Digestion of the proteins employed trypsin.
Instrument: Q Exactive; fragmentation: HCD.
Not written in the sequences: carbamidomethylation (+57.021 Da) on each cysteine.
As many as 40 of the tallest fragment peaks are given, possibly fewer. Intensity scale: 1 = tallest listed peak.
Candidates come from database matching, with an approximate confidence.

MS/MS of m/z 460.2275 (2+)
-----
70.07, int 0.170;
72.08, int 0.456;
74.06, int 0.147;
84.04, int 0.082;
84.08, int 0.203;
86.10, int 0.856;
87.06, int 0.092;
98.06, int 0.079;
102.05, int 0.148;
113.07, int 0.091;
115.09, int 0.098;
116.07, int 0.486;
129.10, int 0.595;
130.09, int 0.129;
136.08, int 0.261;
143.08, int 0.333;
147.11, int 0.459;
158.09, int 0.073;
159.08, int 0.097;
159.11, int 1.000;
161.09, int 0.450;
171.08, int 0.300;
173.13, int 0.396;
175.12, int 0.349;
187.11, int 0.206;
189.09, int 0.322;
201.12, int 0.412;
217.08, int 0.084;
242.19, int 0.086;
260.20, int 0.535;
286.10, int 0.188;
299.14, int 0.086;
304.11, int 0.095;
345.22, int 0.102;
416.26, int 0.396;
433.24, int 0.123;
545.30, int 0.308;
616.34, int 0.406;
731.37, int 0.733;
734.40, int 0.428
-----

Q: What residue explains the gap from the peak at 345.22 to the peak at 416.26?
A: The observed gap, 71.04, agrees with the residue mass of alanine (A), 71.04.

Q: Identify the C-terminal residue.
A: Arginine, i.e. R.

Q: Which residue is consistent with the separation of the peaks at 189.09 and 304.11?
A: Difference 115.02, in line with aspartate (D) (residue mass 115.03).

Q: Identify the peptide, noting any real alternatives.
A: STDAEAAVR (confidence 0.99)

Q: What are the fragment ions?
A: 175.12 y1; 345.22 y3; 416.26 y4; 545.30 y5; 616.34 y6; 731.37 y7; 189.09 b2; 304.11 b3; 158.09 y1-17; 171.08 b2-18; 286.10 b3-18; 161.09 a2; 72.08 imm. V; 74.06 imm. T; 84.04 imm. E-18; 102.05 imm. E

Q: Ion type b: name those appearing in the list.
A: b2 and b3.

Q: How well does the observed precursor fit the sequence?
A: Theory gives m/z 460.2276; the error is then -0.2 ppm.

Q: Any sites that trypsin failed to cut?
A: No.

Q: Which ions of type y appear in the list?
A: y1, y3, y4, y5, y6 and y7.